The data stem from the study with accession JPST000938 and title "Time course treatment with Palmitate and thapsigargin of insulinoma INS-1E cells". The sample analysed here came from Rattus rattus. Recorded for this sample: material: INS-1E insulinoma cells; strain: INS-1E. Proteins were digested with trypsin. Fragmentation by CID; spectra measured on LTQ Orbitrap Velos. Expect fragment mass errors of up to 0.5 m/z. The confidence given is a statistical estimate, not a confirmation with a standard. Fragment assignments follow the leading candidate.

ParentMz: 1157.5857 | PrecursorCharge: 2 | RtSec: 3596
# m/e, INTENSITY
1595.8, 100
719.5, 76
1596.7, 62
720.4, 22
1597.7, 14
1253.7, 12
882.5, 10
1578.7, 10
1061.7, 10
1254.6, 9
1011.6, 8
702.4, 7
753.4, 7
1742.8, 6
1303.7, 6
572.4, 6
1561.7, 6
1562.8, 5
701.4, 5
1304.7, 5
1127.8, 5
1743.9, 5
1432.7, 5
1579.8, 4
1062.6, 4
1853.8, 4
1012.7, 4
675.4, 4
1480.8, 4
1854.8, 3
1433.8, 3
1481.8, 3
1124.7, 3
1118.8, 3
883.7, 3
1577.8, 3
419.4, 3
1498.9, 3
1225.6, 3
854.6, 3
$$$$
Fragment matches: 1595.8 is b10 | 719.5 is y6 | 1596.7 is b10 M+1 | 720.4 is y6 M+1 | 1253.7 is b7 | 882.5 is b4 | 1578.7 is b10-NH3 | 1061.7 is y9 | 1254.6 is b7 M+1 | 1011.6 is b5 | 702.4 is y6-NH3 | 753.4 is b3 | 1742.8 is b11 | 1303.7 is y11 | 572.4 is y5 | 1561.7 is y13 | 1562.8 is y13 M+1 | 701.4 is y6-H2O | 1304.7 is y11 M+1 | 1743.9 is b11 M+1 | 1432.7 is y12 | 1579.8 is b10-NH3 M+1 | 1062.6 is y9 M+1 | 1853.8 is y15 | 1012.7 is b5 M+1 | 1480.8 is b9 | 1854.8 is y15 M+1 | 1433.8 is y12 M+1 | 1481.8 is b9 M+1 | 1124.7 is b6 | 883.7 is b4 M+1 | 1577.8 is b10-H2O | 1225.6 is a7 | 854.6 is a4
Proposed sequence: (itraq8)-RYEEELEINDFPQTAR
Posterior probability: 99%
Modified residues: an iTRAQ 8-plex tag on the N-terminus
Intensity explained: 93%
From protein: Probable ATP-dependent RNA helicase DDX46 (Ddx46, Q62780)
Protein positions: 932-947
Precursor neutral mass: 2313.157 Da